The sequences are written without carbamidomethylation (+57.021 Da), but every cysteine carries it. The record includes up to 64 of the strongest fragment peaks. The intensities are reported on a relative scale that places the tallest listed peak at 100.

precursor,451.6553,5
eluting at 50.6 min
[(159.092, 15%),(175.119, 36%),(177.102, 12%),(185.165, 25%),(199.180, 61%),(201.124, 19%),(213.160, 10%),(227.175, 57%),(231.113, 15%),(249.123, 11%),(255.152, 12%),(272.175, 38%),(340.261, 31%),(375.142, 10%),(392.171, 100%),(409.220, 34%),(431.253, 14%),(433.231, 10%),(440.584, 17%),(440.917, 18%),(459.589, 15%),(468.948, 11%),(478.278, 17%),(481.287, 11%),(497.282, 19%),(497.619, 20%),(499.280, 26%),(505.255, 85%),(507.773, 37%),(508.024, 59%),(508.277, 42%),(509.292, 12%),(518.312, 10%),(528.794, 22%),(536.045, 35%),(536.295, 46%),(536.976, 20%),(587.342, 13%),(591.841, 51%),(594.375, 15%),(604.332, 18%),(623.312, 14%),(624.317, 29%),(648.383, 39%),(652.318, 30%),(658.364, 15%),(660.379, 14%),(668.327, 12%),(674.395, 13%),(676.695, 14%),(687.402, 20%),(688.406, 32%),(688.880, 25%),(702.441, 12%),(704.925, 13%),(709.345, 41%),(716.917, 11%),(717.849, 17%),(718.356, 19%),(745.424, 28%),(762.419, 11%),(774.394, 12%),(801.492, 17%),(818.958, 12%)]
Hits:
#1 LINRPIIVFRGEHGFIGCR 99%
Elemental formula: C102H164N32O24S; Share of listed intensity explained: 34%; Backbone bonds with an ion: 11 of 18
Matched peaks:
[(159.092, 15%) "none",(175.119, 36%) "y1+",(177.102, 12%) "none",(185.165, 25%) "none",(199.180, 61%) "a2+",(201.124, 19%) "none",(213.160, 10%) "none",(227.175, 57%) "b2+",(231.113, 15%) "none",(249.123, 11%) "none",(255.152, 12%) "none",(272.175, 38%) "none",(340.261, 31%) "none",(375.142, 10%) "y3-NH3+",(392.171, 100%) "y3+",(409.220, 34%) "none",(431.253, 14%) "none",(433.231, 10%) "none",(440.584, 17%) "none",(440.917, 18%) "none",(459.589, 15%) "none",(468.948, 11%) "none",(478.278, 17%) "none",(481.287, 11%) "int(INRP)",(497.282, 19%) "none",(497.619, 20%) "none",(499.280, 26%) "none",(505.255, 85%) "y4+",(507.773, 37%) "none",(508.024, 59%) "none",(508.277, 42%) "none",(509.292, 12%) "none",(518.312, 10%) "none",(528.794, 22%) "none",(536.045, 35%) "none",(536.295, 46%) "none",(536.976, 20%) "none",(587.342, 13%) "none",(591.841, 51%) "none",(594.375, 15%) "b5+",(604.332, 18%) "none",(623.312, 14%) "none",(624.317, 29%) "none",(648.383, 39%) "none",(652.318, 30%) "y5+",(658.364, 15%) "none",(660.379, 14%) "none",(668.327, 12%) "y11++",(674.395, 13%) "none",(676.695, 14%) "y17+++",(687.402, 20%) "none",(688.406, 32%) "none",(688.880, 25%) "none",(702.441, 12%) "none",(704.925, 13%) "b12++",(709.345, 41%) "y6+",(716.917, 11%) "none",(717.849, 17%) "y12++",(718.356, 19%) "y12++ iso1",(745.424, 28%) "none",(762.419, 11%) "none",(774.394, 12%) "y13++",(801.492, 17%) "none",(818.958, 12%) "none"]

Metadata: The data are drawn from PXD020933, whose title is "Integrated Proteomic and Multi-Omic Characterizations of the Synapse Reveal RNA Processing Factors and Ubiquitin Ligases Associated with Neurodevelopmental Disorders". Organisms in this study: Homo sapiens and Mus musculus. Sample details: strain: hiPSC-derived induced neurons; material: induced neurons; time: 3 weeks; extract: postsynaptic density fraction. Digestion was done with trypsin. The instrument in this experiment was Q Exactive; ions were fragmented by HCD.